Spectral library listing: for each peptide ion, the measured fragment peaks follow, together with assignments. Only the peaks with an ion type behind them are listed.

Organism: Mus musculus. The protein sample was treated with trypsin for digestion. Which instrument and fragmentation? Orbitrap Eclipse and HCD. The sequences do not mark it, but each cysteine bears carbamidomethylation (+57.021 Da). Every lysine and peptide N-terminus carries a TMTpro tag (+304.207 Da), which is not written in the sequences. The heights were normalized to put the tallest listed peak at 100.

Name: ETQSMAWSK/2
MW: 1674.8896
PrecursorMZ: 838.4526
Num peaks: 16
305.214 55 whole tag
406.261 24 a1
434.257 81 b1
451.319 66 y1
535.304 30 b2
538.352 60 y2
663.364 34 b3
724.430 51 y3
750.394 58 b4
795.467 29 y4
829.944 12 prec-NH3^2
881.432 32 b5
926.508 20 y5
952.472 100 b6
1013.541 28 y6
1138.553 23 b7
Posterior probability: 99%